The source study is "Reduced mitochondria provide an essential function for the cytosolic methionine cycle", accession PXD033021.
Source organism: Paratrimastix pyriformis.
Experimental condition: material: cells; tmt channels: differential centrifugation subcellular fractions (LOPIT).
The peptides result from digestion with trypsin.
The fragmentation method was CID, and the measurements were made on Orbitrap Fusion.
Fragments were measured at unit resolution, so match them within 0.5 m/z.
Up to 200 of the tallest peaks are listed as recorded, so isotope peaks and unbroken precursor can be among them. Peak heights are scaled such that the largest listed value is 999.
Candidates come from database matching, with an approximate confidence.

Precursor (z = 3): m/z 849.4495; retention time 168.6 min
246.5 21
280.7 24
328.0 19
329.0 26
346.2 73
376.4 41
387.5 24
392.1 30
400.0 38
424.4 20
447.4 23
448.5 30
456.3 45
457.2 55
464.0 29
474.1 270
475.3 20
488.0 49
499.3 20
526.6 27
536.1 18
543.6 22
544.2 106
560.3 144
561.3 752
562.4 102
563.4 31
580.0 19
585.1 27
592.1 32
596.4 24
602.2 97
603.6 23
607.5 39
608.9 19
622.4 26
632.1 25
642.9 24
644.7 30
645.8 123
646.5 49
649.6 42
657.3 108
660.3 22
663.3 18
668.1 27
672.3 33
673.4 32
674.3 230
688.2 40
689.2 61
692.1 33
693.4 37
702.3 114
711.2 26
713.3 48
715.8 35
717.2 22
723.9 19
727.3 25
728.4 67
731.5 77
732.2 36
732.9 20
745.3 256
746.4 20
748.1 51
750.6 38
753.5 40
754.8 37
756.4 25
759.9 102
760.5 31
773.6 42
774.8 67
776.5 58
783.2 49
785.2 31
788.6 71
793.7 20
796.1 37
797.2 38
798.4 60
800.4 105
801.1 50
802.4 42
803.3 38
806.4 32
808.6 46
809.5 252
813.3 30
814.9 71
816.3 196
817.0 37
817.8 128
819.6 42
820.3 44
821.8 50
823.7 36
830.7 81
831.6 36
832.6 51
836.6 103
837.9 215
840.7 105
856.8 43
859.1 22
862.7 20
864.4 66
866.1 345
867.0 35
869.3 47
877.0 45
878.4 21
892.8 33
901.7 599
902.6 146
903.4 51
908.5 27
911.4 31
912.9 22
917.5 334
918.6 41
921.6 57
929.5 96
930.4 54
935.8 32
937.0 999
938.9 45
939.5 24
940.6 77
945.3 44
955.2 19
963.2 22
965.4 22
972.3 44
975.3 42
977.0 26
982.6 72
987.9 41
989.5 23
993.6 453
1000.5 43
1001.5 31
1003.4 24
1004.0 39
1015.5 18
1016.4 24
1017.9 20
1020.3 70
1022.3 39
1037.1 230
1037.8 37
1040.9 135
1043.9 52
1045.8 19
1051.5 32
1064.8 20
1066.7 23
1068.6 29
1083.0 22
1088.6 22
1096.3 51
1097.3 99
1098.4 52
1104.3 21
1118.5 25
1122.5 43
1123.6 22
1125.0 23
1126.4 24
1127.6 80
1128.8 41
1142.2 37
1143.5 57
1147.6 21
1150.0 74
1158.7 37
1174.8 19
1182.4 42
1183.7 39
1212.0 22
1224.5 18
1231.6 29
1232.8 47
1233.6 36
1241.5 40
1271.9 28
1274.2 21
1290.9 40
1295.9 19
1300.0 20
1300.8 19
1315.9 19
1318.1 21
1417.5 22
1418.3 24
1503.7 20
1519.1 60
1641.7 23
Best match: [TMT6plex]-EQ[Deamidated]GSVGEPLYLDVLAALSQNGR
Probability correct: 0.95
Runners-up: -
Precursor mass error: +1.6 ppm
Matched intensity: 46%
Bonds covered: 11 of 21
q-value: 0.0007
From protein: Pyruvate:ferredoxin oxidoreductase (PAPYR_12211, A0ABQ8U3W5)
Location: 1044-1065
Observed mass: 2545.327 Da
Order not shown by the fragments: E1-E7, P8-L9, Q19-R22
Explained peaks:
  474.1 y4
  475.3 y4 isotope
  544.2 y5-NH3
  561.3 y5
  562.4 y5 isotope
  645.8 b10^2+
  657.3 y6-NH3
  674.3 y6
  702.3 b11^2+
  745.3 y7
  746.4 y7 isotope
  759.9 b12^2+
  800.4 b13-H2O^2+
  809.5 b13^2+
  816.3 y8
  866.1 b14^2+
  901.7 b15^2+
  917.5 b7
  918.6 b7 isotope
  929.5 y9
  930.4 y9 isotope
  937.0 b16^2+
  993.6 b17^2+
  1037.1 b18^2+
  1127.6 b9
  1143.5 y11